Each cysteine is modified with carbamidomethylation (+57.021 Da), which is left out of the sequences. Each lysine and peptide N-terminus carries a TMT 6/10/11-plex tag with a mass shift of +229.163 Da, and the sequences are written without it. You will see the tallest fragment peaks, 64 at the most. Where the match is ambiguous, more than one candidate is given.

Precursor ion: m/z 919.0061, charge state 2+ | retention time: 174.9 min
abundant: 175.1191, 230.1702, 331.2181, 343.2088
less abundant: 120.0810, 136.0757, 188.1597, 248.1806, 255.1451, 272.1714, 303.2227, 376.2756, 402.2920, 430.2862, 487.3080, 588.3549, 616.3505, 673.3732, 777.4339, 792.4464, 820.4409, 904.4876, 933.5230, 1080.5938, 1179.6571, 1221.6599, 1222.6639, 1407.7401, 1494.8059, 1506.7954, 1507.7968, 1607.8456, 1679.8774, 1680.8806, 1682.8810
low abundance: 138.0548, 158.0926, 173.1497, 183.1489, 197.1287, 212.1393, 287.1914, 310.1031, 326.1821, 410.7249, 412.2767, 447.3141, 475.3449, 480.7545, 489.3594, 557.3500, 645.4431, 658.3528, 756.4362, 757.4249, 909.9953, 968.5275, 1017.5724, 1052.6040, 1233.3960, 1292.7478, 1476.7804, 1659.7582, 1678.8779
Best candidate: TVGEGFLFVLSDAPR
Est. probability: 99%
PTMs: only the fixed ones; Molecular formula: C82[13C]4H134N19[15N]O24; Theoretical neutral mass: 1835.9984 Da; Intensity explained: 74%; Backbone bonds with an ion: 13 of 14; Protein: Ubiquitin carboxyl-terminal hydrolase 54 (USP54, Q70EL1); Position in protein: 1656-1670; Organism: Homo sapiens; Neutral mass: 1835.998 Da
Peaks accounted for: 343.2088: y3+, 230.1702: tag ion, 331.2181: b1+, 175.1191: y1+, 120.0810: immonium F, 820.4409: b6+, 255.1451: y2-NH3+, 933.5230: b7+, 616.3505: b4+, 673.3732: b5+, 303.2227: a1+, 272.1714: y2+, 430.2862: b2+, 1080.5938: b8+, 1407.7401: y13+, 904.4876: y8+, 1222.6639: y11+ 13C, 487.3080: b3+, 1179.6571: b9+, 1494.8059: b12+, 1221.6599: y11+, 1507.7968: y14+ 13C, 1506.7954: y14+, 792.4464: a6+, 402.2920: a2+, 588.3549: a4+, 158.0926: y1-NH3+, 757.4249: y7+, 1017.5724: y9+, 658.3528: y6+, 326.1821: y3-NH3+, 1292.7478: b10+, 909.9953: p-H2O++, 1052.6040: a8+, 412.2767: b2-H2O+

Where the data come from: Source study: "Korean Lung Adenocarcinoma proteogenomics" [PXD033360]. Species: Homo sapiens. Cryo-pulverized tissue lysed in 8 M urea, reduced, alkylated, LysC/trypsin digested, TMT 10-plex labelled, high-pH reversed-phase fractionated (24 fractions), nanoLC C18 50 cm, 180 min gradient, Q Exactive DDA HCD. Conditions of this sample: material: lung tissue; clinical group: never-smoker lung adenocarcinoma without EGFR or ALK alteration; extract: tryptic peptides, high-pH reversed-phase fraction, global proteome; fraction: 11. Protease for the digest: trypsin. The mass spectrometer used was Q Exactive, with HCD as the fragmentation method.